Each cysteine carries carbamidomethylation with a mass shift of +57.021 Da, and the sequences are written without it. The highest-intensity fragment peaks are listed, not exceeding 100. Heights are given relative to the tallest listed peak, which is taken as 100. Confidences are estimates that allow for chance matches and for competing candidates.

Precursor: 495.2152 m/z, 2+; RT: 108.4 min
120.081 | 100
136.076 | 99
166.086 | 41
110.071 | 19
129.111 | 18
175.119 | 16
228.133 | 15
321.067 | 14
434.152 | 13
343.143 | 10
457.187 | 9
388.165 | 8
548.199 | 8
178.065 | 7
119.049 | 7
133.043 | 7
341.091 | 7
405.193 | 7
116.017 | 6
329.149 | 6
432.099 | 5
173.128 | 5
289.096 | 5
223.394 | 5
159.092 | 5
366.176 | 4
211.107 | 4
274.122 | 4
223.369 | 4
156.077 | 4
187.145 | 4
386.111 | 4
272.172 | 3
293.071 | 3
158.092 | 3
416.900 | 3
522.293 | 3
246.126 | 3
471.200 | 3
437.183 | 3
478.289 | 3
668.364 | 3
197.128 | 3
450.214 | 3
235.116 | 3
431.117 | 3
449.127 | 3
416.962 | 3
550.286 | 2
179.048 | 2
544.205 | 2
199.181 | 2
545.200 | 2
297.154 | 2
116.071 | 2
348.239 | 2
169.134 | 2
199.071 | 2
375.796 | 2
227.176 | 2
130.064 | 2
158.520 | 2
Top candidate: VQCCLYF [0.95]
PTMs: only the fixed ones | Chemical formula: C44H64N10O12S2 | Organism: Homo sapiens | Specificity: one end was not made by the enzyme | Order not shown by the fragments: V1-Q2
Fragment assignments: 120.081 Imm-F, 133.043 Imm-C(cam), 136.076 Imm-Y, 166.086 y1, 211.107 b2-17, 228.133 b2, 246.126 CL-28 internal, 274.122 CL internal, 289.096 QC internal, 293.071 CC-28 internal, 321.067 CC internal, 329.149 y2, 388.165 b3, 434.152 CCL internal, 437.183 CLY internal, 449.127 QCC internal, 548.199 b4

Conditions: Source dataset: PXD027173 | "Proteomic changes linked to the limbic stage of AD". The sample was obtained from Homo sapiens. Sample conditions: material: brain tissue, entorhinal cortex; clinical group: Alzheimer's disease (Braak stage III-IV); extract: NAS-d3 chemical acetylation, unenriched peptides (global proteome and acetylome). Protein cleavage by trypsin. Acquired on Q Exactive HF with HCD.